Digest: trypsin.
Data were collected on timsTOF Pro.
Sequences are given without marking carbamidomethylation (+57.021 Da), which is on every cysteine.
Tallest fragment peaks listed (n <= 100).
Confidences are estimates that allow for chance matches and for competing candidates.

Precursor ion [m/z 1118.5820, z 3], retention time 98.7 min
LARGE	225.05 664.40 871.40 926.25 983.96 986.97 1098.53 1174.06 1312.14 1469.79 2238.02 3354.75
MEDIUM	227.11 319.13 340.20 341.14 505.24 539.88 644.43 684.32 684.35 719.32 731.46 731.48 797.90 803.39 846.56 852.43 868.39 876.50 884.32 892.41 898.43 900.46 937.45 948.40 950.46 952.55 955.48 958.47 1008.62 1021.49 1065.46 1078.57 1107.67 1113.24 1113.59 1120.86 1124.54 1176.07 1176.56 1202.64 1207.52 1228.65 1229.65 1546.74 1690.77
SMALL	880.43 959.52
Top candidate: LGGGMPGLSQGPPTDAPAVDTAEQVYISSLALLK (0.60); else none of these (0.40)
Observed mass: 3352.724 Da
Interpreted peaks:
| m/z | ion |
|---|---|
| 644.43 | y6 |
| 731.46 | y7 |
| 880.43 | b10-H2O |
| 898.43 | b10 |
| 937.45 | b11-H2O |
| 959.52 | y18^2+ |
| 1228.65 | y24^2+ |